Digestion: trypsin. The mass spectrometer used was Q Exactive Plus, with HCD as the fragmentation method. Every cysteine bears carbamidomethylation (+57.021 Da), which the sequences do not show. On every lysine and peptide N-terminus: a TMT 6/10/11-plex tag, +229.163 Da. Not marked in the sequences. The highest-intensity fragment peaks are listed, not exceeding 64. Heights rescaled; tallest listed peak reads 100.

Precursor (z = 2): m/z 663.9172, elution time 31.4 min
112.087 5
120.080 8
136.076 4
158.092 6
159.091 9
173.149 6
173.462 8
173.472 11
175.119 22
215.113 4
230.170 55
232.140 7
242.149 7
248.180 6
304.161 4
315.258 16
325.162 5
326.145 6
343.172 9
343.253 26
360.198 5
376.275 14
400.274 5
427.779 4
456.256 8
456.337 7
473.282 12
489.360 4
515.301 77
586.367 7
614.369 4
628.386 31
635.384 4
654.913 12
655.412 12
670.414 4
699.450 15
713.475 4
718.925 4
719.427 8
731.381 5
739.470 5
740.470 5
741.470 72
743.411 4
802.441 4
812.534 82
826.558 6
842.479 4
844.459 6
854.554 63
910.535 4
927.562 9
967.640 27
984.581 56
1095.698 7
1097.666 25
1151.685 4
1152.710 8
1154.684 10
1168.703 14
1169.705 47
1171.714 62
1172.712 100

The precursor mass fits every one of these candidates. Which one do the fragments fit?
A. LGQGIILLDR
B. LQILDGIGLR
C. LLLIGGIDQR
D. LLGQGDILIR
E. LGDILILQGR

Choice E (LGDILILQGR).

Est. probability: 99%
Peak annotations:
mz,ion
112.087,imm R-17
158.092,y(1)-17
175.119,y(1)
215.113,y(2)-17
230.170,whole tag
232.140,y(2)
242.149,int(LQ)
315.258,a(1)
343.172,y(3)-17
343.253,b(1)
360.198,y(3)
400.274,b(2)
456.256,y(4)-17
473.282,y(4)
515.301,b(3)
586.367,y(5)
628.386,b(4)
654.913,p-18^2
655.412,p-18^2 M+1
699.450,y(6)
713.475,a(5)
741.470,b(5)
812.534,y(7)
826.558,a(6)
854.554,b(6)
910.535,y(8)-17
927.562,y(8)
967.640,b(7)
984.581,y(9)
1095.698,b(8)
1152.710,b(9)